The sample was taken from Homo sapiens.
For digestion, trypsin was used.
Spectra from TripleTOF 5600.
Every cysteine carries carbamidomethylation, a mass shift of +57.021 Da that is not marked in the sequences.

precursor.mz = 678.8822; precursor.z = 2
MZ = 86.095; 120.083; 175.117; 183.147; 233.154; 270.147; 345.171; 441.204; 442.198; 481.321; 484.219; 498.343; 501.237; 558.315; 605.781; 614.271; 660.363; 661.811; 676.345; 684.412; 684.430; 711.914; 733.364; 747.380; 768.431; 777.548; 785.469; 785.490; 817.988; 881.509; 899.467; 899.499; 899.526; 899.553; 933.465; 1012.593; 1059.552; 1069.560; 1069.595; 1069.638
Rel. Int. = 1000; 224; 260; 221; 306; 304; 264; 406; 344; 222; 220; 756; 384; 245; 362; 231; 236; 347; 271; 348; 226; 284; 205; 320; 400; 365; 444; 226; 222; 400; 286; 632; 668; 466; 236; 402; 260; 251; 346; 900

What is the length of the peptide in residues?
A total of 12 residues.

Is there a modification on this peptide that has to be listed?
No.

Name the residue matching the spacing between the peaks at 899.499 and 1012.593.
Gap: 113.094 | Match: leucine or isoleucine (L/I) | Residue mass: 113.084

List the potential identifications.
SSIGLNTWPIIR
Match confidence: 99%

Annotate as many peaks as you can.
ion	m/z
imm(L/I)	86.10
y4	498.34
y7	899.50
y6	785.47
y8	1012.59
y6-NH3	768.43
y7-H2O	881.51
y5	684.41
y9	1069.60
b3-H2O	270.15
b4	345.17
y1	175.12
b10	1069.56
y4-NH3	481.32